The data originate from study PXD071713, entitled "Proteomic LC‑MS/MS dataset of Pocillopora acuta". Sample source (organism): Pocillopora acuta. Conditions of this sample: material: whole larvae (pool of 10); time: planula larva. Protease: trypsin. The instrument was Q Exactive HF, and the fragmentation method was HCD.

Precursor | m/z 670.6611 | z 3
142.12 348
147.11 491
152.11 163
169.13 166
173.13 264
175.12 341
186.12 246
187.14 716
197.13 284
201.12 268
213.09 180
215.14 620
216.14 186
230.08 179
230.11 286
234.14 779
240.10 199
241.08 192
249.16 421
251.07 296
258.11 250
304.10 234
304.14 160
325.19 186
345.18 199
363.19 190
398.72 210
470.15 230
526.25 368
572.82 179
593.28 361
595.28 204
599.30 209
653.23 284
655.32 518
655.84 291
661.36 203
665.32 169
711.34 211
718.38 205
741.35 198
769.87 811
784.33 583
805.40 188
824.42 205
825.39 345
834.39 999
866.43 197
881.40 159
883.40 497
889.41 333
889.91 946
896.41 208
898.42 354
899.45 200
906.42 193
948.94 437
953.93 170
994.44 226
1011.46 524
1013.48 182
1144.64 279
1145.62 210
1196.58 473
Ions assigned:
  147.11 y1 +K
  234.14 y2 +S
  363.19 y3 +E
  526.25 y4 +Y
  784.33 y6 +EE
  883.40 y7 +V
  1011.46 y8 +Q
  1196.58 y10 +GK
  741.35 y13²⁺ +GDL
  769.87 y14²⁺ +G
  834.39 y15²⁺ +E
  898.42 y16²⁺ +Q
  948.94 y17²⁺ +T
  215.14 b2 +LT
  216.14 y2-H2O
  345.18 y3-H2O
  994.44 y8-NH3
  825.39 y15-H2O²⁺
  889.41 y16-H2O²⁺
  889.91 y16-NH3²⁺
  197.13 b2-H2O
  325.19 b3-H2O
  187.14 a2
  186.12 internal GK
  230.08 internal GGD
  230.11 internal TQ
  240.10 internal QE-H2O
  258.11 internal QE
Plausible peptides:
#1 LTQEGGDLGKQVEEYESK (prob. 99%)
Elemental formula: C85H136N22O34
Monoisotopic mass: 2008.9589 Da
Precursor mass error: +1.3 ppm
Matched intensity: 58%
Bonds covered: 13 of 17
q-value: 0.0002
Protein: Myosin motor domain-containing protein (pdam_00004233, A0A3M6UH47)
Residues: 1266-1283
Stretches of unproven order: G6-L8, G9-K10